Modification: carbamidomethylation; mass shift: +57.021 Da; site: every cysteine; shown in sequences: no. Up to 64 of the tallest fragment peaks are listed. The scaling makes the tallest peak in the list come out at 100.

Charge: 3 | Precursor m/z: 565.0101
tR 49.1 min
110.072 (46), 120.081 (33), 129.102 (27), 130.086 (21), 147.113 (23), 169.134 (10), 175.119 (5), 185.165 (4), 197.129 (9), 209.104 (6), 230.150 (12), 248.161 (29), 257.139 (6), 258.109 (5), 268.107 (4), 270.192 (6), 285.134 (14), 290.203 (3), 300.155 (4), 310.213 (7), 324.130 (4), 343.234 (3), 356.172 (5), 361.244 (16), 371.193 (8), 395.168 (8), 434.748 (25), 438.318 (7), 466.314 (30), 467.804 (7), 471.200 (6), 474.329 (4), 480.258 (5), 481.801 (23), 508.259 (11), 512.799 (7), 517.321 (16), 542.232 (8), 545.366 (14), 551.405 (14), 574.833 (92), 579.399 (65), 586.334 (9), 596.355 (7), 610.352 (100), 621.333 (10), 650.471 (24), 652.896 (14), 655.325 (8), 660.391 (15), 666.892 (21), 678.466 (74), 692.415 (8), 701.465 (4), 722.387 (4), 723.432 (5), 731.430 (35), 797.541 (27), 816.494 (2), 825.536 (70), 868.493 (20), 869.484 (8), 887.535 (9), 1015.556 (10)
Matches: {"RIPVLVFHADAILTK": "secure, 99%"}
Elemental formula: C80H133N21O19 | Precursor error: -0.1 ppm | Intensity explained: 89% | Organism: Homo sapiens | Neutral mass: 1692.008 Da
Peaks accounted for:
b11++	610.352
b10++	574.833
b6+	678.466
b7+	825.536
b5+	579.399
immonium H	110.072
y7+	731.430
immonium F	120.081
b4+	466.314
y2+	248.161
y1-H2O+	129.102
a7+	797.541
y8++	434.748
a6+	650.471
b8++	481.801
y1+	147.113
y1-NH3+	130.086
b12++	666.892
y8+	868.493
y3+	361.244
b9++	517.321
y6+	660.391
a5+	551.405
int(FH)	285.134
y5+	545.366
y2-H2O+	230.150
int(PV-CO)	169.134
y9+	1015.556
int(PV)	197.129
int(HADA)	395.168
int(ADAI)	371.193
a4+	438.318
int(IPV)	310.213
b2+	270.192
int(HA)	209.104
int(FH-CO)	257.139
int(FHAD)	471.200
int(FHA)	356.172
b3-H2O++	175.119
int(ADA)	258.109
b13++	723.432
int(DAI)	300.155
y4+	474.329
int(HAD)	324.130
y3-H2O+	343.234
b5++	290.203

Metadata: The sample is from Homo sapiens. Digested with trypsin. Acquired with HCD fragmentation.